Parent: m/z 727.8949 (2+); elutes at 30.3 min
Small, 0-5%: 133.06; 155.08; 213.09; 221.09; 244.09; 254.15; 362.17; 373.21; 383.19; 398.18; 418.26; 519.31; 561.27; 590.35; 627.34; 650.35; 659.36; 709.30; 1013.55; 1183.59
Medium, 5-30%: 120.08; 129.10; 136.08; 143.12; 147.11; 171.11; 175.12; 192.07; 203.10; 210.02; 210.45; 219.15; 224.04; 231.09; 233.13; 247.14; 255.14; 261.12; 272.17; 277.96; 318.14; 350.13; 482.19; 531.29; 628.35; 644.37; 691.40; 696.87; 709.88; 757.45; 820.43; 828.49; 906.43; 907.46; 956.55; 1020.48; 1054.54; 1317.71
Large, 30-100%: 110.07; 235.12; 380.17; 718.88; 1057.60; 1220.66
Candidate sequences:
#1 HPYTQALLSATPR | 0.90
Mods: none | Elemental formula: C65H103N19O19 | Monoisotopic mass: 1453.7678 Da | Backbone bonds with an ion: 11 of 12 | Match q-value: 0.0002 | Precursor neutral mass: 1453.775 Da
Annotated peaks:
y1: 175.12
y2: 272.17
y3: 373.21
y5: 531.29
y6: 644.37
y7: 757.45
y8: 828.49
y9: 956.55
y10: 1057.60
y11: 1220.66
y12: 1317.71
y12^2: 659.36
b2: 235.12
b3: 398.18
b11: 1183.59
y2-NH3: 255.14
y6-NH3: 627.34
y12-H2O^2: 650.35
b3-H2O: 380.17
b8-NH3: 907.46
precursor-H2O^2: 718.88
PY-CO internal: 233.13
PY internal: 261.12
PYT internal: 362.17
PYTQA internal: 561.27
imm. H: 110.07
imm. Y: 136.08
Probable second peptide in the scan: VATEFSETATATVK, 2+, precursor 727.87. Ions: y1 147.11, b2 171.11, y4 418.26, y5 519.31, y6 590.35, y8 820.43, y10 1054.54

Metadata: Digestion was done with trypsin. Acquired on Q Exactive HF.